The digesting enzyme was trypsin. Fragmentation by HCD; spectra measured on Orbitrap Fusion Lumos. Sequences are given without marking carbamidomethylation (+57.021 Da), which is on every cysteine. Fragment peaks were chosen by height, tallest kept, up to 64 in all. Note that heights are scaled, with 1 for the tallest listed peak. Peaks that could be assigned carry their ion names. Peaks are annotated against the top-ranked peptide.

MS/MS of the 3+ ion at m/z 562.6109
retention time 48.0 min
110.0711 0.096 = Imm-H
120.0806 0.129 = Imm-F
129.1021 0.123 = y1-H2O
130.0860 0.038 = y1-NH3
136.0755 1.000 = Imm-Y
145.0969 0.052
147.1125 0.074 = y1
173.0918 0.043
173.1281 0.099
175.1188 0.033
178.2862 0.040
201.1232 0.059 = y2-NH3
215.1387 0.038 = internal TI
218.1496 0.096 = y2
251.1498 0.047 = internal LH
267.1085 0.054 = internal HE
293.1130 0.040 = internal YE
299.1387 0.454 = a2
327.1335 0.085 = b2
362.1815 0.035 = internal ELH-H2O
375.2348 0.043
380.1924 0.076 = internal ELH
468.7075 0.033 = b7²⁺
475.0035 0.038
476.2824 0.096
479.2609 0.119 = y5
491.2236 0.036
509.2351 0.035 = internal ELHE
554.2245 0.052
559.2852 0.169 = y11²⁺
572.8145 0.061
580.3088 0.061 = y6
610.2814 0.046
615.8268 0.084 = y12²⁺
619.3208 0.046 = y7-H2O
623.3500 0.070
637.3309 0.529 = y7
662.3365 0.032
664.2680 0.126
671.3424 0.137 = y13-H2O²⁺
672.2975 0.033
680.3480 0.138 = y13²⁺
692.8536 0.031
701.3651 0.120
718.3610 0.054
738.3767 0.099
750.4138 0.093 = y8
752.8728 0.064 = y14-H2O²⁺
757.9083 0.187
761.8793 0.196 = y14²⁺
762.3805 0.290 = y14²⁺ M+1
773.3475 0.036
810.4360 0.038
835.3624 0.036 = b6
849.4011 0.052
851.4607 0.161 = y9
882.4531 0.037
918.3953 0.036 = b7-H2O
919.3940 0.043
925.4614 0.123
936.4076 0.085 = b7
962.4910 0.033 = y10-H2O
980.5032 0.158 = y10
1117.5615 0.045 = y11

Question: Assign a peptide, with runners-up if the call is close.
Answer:
- YYELHETIGTGGFAK, 99%